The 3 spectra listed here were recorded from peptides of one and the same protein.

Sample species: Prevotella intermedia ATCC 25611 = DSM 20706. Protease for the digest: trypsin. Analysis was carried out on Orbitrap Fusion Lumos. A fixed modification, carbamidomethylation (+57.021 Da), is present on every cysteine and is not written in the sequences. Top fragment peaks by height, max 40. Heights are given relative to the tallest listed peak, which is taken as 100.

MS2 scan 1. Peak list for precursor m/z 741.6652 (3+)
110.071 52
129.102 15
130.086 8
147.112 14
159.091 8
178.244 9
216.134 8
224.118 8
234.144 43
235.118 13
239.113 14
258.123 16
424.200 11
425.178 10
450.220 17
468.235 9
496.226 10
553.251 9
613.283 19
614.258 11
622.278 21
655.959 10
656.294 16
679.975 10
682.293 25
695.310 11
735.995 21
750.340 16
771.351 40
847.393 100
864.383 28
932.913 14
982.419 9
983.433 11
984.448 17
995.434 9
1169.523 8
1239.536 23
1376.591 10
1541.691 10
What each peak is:
847.39: y7+
110.07: H immonium
234.14: y2+
771.35: y14++
864.38: y16++
682.29: b6+
1239.54: b12+
622.28: y17+++
736.00: precursor-NH3+++
613.28: y5+
450.22: y4+
984.45: y8+
656.29: y18+++ 13C
750.34: y6+
258.12: b2+
129.10: y1-H2O+
932.91: y17++
147.11: y1+
239.11: internal-TH
235.12: internal-HP
424.20: y7++
614.26: internal-PHYSE
983.43: y18++
496.23: b4+
1541.69: y14+
425.18: internal-THGE
655.96: y18+++
1376.59: b13+
468.24: a4+
995.43: b18++
553.25: b5+
216.13: y2-H2O+
1169.52: y10+
130.09: y1-NH3+
159.09: W immonium
Match: WATHGEPSSTNAHPHYSESK
Estimated confidence: 99%

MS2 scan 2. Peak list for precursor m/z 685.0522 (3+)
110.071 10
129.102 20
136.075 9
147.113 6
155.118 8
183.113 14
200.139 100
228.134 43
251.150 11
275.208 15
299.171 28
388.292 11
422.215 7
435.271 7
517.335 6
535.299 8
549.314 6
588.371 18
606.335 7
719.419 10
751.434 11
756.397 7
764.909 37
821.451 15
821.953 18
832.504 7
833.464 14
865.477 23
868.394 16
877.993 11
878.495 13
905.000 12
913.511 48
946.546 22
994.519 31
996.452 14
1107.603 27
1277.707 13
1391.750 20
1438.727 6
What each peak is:
200.14: a2+
913.51: y16++
228.13: b2+
764.91: y13++
994.52: y8+
299.17: b3+
1107.60: y9+
865.48: y7+
946.55: b9+
1391.75: y12+
129.10: y1-H2O+
821.95: y14++ 13C
588.37: y5+
275.21: y2+
821.45: y14++
833.46: b8+
878.50: y15++ 13C
1277.71: y11+
905.00: y16-NH3++
251.15: internal-IH
388.29: y3+
877.99: y15++
751.43: y6+
110.07: H immonium
136.08: Y immonium
435.27: internal-AIIH
756.40: y13-NH3++
422.22: internal-IHNG
517.34: y4+
147.11: y1+
Match: NLAIIHNGIIENYAEIKK
Estimated confidence: 99%

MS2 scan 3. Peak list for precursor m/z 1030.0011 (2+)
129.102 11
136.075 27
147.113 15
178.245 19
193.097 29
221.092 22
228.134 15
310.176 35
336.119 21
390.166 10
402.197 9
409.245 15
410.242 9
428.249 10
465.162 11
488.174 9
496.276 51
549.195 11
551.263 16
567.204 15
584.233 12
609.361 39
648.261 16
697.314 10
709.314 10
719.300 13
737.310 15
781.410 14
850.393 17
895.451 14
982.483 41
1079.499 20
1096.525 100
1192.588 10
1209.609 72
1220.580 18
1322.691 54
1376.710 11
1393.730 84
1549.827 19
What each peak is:
1096.53: y10+
1393.73: y13+
1209.61: y11+
1322.69: y12+
496.28: y4+
982.48: y9+
609.36: y5+
310.18: y2+
193.10: a2+
136.08: Y immonium
221.09: b2+
336.12: b3+
1079.50: y10-NH3+
1549.83: y15+
850.39: b9+
648.26: b7-H2O+
567.20: b6+
409.25: y3+
737.31: b8+
147.11: y1+
228.13: internal-IN
781.41: y7+
895.45: y8+
719.30: b8-H2O+
129.10: y1-H2O+
549.20: b6-H2O+
1376.71: y13-NH3+
428.25: internal-LINS
1192.59: y11-NH3+
709.31: a8+
Match: GYDSSGVALINSNGDLSVYK
Estimated confidence: 99%

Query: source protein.
Glutamine--fructose-6-phosphate aminotransferase [isomerizing] (glmS, A0A1P8JKJ2).

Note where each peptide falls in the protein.
GYDSSGVALINSNGDLSVYK (29-48), WATHGEPSSTNAHPHYSESK (76-95), NLAIIHNGIIENYAEIKK (96-113).

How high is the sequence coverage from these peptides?
The sequence coverage is 58 of 615 residues, equal to 9%.